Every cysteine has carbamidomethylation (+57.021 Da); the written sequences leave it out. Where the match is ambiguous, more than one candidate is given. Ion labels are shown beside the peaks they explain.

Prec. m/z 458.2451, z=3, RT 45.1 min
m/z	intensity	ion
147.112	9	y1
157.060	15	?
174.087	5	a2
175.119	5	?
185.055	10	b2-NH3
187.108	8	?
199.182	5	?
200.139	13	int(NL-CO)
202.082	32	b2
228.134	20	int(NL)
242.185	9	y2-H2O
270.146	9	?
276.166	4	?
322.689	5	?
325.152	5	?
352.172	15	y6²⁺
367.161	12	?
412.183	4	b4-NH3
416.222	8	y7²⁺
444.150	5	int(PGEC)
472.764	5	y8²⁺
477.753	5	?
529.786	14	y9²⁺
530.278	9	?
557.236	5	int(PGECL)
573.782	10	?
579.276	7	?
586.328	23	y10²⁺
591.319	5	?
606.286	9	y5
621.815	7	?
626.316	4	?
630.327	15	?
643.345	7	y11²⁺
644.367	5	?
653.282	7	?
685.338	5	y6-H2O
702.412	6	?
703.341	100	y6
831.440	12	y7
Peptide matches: {"SNLNLKPGECLK": 0.99}
Calculated monoisotopic mass: 1371.7180 Da
Share of listed intensity explained: 68%
Bonds covered: 8 of 11
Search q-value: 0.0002
Source protein: Galectin-1 (LGALS1, P48538)
Species: Cricetulus griseus

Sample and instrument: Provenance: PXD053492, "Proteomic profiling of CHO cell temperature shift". This sample is of Cricetulus griseus origin. The sample: strain: CHO-K1 (monoclonal antibody producing); material: cells; medium: SFM-II; treatment: temperature shift to 31 °C. Cleavage enzyme: trypsin. Which instrument and fragmentation? Orbitrap Eclipse and HCD.